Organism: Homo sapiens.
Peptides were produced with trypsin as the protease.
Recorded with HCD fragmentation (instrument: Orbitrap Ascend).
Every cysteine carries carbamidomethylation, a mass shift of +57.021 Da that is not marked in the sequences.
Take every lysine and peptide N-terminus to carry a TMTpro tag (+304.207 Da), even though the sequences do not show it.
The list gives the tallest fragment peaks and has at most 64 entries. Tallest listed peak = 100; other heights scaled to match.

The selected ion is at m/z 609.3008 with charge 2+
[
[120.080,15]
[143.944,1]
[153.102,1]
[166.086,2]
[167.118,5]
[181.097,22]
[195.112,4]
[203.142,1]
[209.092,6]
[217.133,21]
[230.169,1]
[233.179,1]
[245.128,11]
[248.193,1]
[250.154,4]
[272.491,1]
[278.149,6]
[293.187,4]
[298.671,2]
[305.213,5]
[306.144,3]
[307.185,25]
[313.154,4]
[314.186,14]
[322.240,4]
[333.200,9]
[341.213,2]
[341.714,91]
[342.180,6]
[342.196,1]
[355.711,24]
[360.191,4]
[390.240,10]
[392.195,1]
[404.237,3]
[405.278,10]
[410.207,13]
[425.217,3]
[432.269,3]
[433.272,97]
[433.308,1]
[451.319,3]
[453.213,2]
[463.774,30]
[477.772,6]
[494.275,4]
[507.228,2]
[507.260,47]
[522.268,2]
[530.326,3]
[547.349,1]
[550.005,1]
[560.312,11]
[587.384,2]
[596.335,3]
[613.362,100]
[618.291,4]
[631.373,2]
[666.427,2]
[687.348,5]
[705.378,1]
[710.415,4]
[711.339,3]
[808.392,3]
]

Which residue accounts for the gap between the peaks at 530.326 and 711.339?
The two peaks differ by 181.013; this matches threonine (T) with phosphorylation, residue mass 181.014.

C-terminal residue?
F (phenylalanine).

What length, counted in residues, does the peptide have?
Number of residues: 7.

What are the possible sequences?
QPT[Phospho]PPFF, near certain

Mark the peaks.
120.080 → immonium F
166.086 → y1+
167.118 → int(PP-CO)
195.112 → int(PP)
217.133 → int(PF-CO)
245.128 → int(PF)
305.213 → intact tag
313.154 → y2+
342.180 → int(PPF)
392.195 → y3-H2O+
405.278 → a1+
410.207 → y3+
433.272 → b1+
507.260 → y4+
530.326 → b2+
560.312 → precursor-H3PO4++
613.362 → b3-H3PO4+
687.348 → y6-H3PO4+
710.415 → b4-H3PO4+
711.339 → b3+
808.392 → b4+

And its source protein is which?
RNA-binding protein 14 (RBM14, Q96PK6), residues 204 to 210.